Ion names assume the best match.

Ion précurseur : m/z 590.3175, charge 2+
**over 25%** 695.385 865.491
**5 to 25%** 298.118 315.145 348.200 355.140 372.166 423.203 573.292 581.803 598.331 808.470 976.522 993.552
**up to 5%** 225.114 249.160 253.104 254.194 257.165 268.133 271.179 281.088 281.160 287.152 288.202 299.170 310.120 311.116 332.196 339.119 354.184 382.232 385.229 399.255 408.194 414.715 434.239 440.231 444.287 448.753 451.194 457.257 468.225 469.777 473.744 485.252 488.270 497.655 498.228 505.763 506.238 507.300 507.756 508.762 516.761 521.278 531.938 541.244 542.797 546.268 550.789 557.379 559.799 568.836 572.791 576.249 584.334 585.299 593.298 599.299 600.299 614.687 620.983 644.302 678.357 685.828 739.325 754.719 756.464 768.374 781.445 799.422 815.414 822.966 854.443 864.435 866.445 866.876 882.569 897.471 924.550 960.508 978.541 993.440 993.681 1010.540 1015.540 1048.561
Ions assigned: y2 288.202, y4 598.331, y5 695.385, y5^2 348.200, y6 808.470, y7 865.491, y8 993.552, b2 315.145, b3 372.166, b4 485.252, y2-NH3 271.179, y3-NH3 434.239, y5-NH3 678.357, y8-NH3 976.522, b2-NH3 298.118, b3-NH3 355.140, b4-NH3 468.225, a2 287.152, a4 457.257, prec-NH3^2 581.803, internal QGI 299.170, internal PFY 408.194, internal IPFY 521.278
Sequences that fit:
* WQGIPFYLR 99%
Modifications: none | Formula: C59H82N14O12 | Monoisotopic mass: 1178.6237 Da | Intensity explained: 71% | Bond coverage: 6 of 8 | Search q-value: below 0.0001 | Source protein: Glucose-6-phosphate 1-dehydrogenase (zwf, A0AAC9D3U8) | Residues: 337-345 | Measured neutral mass: 1178.620 Da

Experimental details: The specimen is from Flavobacterium sp. F52. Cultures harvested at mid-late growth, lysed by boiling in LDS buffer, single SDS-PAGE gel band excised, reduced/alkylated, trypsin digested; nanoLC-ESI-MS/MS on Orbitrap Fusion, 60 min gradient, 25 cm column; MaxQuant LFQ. Recorded for this sample: strain: DSM2064 (UW101); material: whole cells; medium: minimal A medium with xyloglucan. The sample was digested using trypsin. The instrument used was Orbitrap Fusion.